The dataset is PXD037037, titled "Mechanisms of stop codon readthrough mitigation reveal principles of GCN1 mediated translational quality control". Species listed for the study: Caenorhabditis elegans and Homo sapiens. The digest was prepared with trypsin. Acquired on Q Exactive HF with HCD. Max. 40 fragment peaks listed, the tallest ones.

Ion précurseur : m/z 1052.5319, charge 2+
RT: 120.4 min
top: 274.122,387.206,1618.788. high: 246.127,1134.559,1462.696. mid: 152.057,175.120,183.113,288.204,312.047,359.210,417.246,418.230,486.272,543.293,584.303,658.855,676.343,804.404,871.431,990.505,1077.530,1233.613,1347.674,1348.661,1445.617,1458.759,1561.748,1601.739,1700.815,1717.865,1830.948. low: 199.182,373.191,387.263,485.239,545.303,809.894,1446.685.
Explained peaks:
y1 +R	175.120
y2 +I	288.204
y3 +E	417.246
y4 +Q	545.303
y5 +M	676.343
y6 +Q	804.404
y7 +K[+58.0055]	990.505
y8 +S	1077.530
y9 +G	1134.559
y10 +V	1233.613
y11 +N	1347.674
y12 +D	1462.696
y13 +V	1561.748
y14 +G	1618.788
y14^2	809.894
y15 +V	1717.865
y16 +L	1830.948
b2 +C[+57.0215]L	274.122
b3 +L	387.206
b4 +V	486.272
b5 +G	543.293
b8 +VDN	871.431
y14-NH3	1601.739
y15-NH3	1700.815
a2	246.127
a3	359.210
Suggested sequence: C[+57.0215]LLVGVDNVGSK[+58.0055]QMQEIR
Confidence in the match: moderate
Observed mass: 2103.049 Da